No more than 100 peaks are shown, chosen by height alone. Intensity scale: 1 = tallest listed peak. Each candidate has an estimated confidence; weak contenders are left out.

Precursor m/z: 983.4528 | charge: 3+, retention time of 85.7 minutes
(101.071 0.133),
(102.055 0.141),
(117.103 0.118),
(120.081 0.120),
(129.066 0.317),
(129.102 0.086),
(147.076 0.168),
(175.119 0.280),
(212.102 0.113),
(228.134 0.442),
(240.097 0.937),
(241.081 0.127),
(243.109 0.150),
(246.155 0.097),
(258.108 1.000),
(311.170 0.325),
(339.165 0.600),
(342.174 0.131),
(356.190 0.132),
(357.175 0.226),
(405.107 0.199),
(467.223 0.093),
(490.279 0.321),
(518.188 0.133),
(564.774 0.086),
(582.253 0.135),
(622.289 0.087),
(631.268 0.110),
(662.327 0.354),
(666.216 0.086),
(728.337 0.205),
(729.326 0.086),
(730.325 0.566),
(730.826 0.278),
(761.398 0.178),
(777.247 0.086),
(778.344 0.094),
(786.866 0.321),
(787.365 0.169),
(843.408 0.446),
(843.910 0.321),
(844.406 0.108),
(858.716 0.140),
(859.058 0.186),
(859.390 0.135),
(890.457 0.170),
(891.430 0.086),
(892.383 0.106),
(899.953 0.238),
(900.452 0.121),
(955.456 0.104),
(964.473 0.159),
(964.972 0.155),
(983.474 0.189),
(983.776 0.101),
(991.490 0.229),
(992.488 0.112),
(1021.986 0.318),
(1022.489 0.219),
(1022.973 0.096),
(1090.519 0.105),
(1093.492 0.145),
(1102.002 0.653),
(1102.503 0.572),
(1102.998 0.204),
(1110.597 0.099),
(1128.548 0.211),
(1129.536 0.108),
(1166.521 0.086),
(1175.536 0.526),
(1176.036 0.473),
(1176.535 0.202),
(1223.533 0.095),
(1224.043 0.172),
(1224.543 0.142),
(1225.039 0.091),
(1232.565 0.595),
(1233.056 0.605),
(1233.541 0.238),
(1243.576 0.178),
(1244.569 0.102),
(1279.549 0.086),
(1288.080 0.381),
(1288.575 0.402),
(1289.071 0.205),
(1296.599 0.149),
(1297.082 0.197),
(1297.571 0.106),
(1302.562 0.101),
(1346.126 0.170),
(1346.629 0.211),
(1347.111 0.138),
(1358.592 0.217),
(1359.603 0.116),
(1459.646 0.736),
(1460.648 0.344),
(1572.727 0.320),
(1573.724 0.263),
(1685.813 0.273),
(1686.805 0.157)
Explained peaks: 175.119 (y1 +R), 246.155 (y2 +A), 490.279 (y4 +MI), 662.327 (y6 +GD), 761.398 (y7 +V), 991.490 (y9 +TE), 1128.548 (y10 +H), 564.774 (y10++), 1243.576 (y11 +D), 622.289 (y11++), 1358.592 (y12 +D), 1459.646 (y13 +T), 730.325 (y13++), 1572.727 (y14 +I), 786.866 (y14++), 1685.813 (y15 +L), 843.408 (y15++), 899.953 (y16++ +I), 964.473 (y17++ +E), 1021.986 (y18++ +D), 1102.002 (y19++ +C[Carbamidomethyl]), 1175.536 (y20++ +F), 1232.565 (y21++ +N), 1296.599 (y22++ +Q), 1346.126 (y23++ +V), 258.108 (b2 +EQ), 357.175 (b3 +V), 891.430 (y16-NH3++), 955.456 (y17-H2O++), 1093.492 (y19-NH3++), 1166.521 (y20-H2O++), 1224.043 (y21-NH3++), 1288.080 (y22-NH3++), 240.097 (b2-H2O), 241.081 (b2-NH3), 339.165 (b3-H2O), 467.223 (b4-H2O), 582.253 (b5-NH3), 728.337 (b6-H2O), 729.326 (b6-NH3), 102.055 (a1), 228.134 (internal QV), 243.109 (internal QN), 342.174 (internal VQN), 356.190 (internal QVQ), 405.107 (internal C[Carbamidomethyl]DE), 518.188 (internal C[Carbamidomethyl]DEI), 101.071 (Q immonium), 120.081 (F immonium), 730.826 (y13++ M+1), 787.365 (y14++ M+1), 843.910 (y15++ M+1), 844.406 (y15++ M+2), 900.452 (y16++ M+1), 964.972 (y17++ M+1), 992.488 (y9 M+1), 1022.489 (y18++ M+1), 1102.503 (y19++ M+1), 1102.998 (y19++ M+2), 1176.036 (y20++ M+1), 1176.535 (y20++ M+2), 1224.543 (y21-NH3++ M+1), 1225.039 (y21-NH3++ M+2), 1233.056 (y21++ M+1), 1244.569 (y11 M+1), 1288.575 (y22-NH3++ M+1), 1289.071 (y22-NH3++ M+2), 1346.629 (y23++ M+1), 1359.603 (y12 M+1), 1460.648 (y13 M+1), 1573.724 (y14 M+1), 1686.805 (y15 M+1)
Putative peptide: EQVQNFC[Carbamidomethyl]DEILITDDHTEVGDMIAR (confidence 99%)
Formula: C123H194N34O46S2
Error: +1.3 ppm
Explained intensity: 83%
Backbone bonds with an ion: 20 of 24
Source protein: Light-independent protochlorophyllide reductase subunit B (chlB, P26238)
Stretches of unproven order: E1-Q2, T17-E18, G20-D21, M22-I23

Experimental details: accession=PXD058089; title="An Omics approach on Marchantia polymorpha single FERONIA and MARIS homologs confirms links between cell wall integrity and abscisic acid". Source species: Marchantia polymorpha. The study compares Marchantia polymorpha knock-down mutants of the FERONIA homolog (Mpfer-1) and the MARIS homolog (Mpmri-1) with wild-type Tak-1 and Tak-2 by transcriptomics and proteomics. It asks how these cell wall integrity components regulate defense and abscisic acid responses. Conditions of this sample: run type: fraction series; material: thallus with rhizoids; pooled conditions: Tak-1, Tak-2, Mpfer-1, Mpmri-1; extract: strong cation exchange fractionation; fraction: SCX fraction 5. Proteolytic enzyme: trypsin. Instrument: Q Exactive Plus, HCD.